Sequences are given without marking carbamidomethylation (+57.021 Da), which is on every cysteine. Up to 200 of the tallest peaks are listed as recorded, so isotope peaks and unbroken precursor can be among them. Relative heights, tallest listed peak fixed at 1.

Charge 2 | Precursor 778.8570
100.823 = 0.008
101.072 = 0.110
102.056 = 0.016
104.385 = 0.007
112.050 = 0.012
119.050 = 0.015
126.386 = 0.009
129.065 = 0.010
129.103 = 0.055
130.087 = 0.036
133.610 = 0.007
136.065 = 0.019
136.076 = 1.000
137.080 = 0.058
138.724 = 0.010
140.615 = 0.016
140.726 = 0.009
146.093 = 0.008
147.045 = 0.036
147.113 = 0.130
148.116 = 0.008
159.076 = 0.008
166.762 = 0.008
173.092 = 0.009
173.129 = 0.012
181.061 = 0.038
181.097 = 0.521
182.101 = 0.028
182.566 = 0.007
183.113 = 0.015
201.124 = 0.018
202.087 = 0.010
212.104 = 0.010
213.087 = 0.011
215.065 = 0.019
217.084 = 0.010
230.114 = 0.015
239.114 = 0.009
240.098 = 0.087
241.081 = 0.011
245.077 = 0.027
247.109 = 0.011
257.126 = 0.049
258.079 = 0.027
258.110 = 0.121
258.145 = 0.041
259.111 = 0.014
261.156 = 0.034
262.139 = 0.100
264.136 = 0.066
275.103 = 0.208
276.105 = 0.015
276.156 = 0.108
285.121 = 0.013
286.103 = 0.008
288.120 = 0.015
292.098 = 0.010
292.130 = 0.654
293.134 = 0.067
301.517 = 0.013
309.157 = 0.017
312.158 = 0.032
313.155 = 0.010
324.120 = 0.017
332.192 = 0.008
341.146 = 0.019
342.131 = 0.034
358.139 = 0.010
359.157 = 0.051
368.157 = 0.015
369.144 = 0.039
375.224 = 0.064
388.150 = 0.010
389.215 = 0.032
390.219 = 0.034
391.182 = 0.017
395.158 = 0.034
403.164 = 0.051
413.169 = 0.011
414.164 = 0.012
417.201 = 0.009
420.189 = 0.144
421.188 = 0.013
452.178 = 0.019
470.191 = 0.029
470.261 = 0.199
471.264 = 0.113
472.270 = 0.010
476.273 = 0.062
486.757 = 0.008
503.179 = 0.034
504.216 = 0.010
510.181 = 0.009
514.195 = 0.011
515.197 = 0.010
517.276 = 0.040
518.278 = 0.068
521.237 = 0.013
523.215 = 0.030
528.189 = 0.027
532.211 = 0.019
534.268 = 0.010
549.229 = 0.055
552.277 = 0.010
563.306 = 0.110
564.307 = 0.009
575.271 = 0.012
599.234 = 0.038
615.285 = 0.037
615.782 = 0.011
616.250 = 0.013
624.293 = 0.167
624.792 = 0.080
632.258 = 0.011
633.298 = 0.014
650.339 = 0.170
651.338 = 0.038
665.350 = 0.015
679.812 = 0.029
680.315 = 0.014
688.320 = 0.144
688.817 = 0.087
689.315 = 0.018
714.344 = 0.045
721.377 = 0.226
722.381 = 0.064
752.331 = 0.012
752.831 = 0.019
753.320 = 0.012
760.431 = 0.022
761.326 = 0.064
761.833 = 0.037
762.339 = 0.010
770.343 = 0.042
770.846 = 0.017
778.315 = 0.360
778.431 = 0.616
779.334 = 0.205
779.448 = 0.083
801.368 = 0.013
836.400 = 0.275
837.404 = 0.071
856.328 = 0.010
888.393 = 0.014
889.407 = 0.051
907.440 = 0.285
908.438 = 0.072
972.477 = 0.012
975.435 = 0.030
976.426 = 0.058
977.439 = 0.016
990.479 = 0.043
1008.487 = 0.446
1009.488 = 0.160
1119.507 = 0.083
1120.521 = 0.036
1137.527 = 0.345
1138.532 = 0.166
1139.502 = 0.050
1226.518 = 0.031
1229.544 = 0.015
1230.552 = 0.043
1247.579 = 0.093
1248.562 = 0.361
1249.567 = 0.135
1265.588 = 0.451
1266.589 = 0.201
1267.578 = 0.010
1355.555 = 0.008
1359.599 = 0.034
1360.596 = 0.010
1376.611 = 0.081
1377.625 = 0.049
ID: YQQETADASSTLDK
How sure: high, 99%
PTMs: none
Monoisotopic mass: 1555.7002 Da
Matched intensity: 65%
Organism: Gallus gallus
Measured neutral mass: 1555.699 Da
Residues the ladder does not order: Y1-Q2
Peak identities: 101.072 [imm(Q)], 102.056 [imm(E)], 129.103 [y1-H2O], 130.087 [y1-NH3], 136.076 [imm(Y)], 137.080 [imm(Y)+i], 147.113 [y1], 148.116 [y1+i], 159.076 [AS internal], 173.092 [TA internal], 230.114 [QE-CO internal], 240.098 [QE-H2O internal], 257.126 [QQ internal], 258.110 [QE internal], 259.111 [QE internal+i], 262.139 [y2], 264.136 [a2], 275.103 [b2-NH3], 276.105 [b2-NH3+i], 288.120 [TAD internal], 292.130 [b2], 293.134 [b2+i], 341.146 [QET-H2O internal], 359.157 [QET internal], 375.224 [y3], 403.164 [b3-NH3], 417.201 [STLD internal], 420.189 [b3], 476.273 [y4], 521.237 [a4], 532.211 [b4-NH3], 549.229 [b4], 563.306 [y5], 564.307 [y5+i], 624.293 [y12-H2O(2+)], 624.792 [y12-H2O(2+)+i], 633.298 [y12(2+)], 650.339 [y6], 651.338 [y6+i], 688.320 [y13-H2O(2+)], 688.817 [y13-H2O(2+)+i], 689.315 [y13-H2O(2+)+2i], 721.377 [y7], 722.381 [y7+i], 770.343 [precursor-NH3(2+)], 770.846 [precursor-NH3(2+)+i], 836.400 [y8], 837.404 [y8+i], 907.440 [y9], 908.438 [y9+i], 990.479 [y10-H2O], 1008.487 [y10], 1009.488 [y10+i], 1119.507 [y11-H2O], 1137.527 [y11], 1138.532 [y11+i], 1247.579 [y12-H2O], 1248.562 [y12-NH3], 1249.567 [y12-NH3+i], 1265.588 [y12], 1266.589 [y12+i], 1376.611 [y13-NH3], 1377.625 [y13-NH3+i]

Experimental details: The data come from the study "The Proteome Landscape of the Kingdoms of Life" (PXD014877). The sample: organism: Gallus gallus; fraction: high-pH fraction 7. Proteolytic enzyme: trypsin. Data were collected with HCD fragmentation on Q Exactive.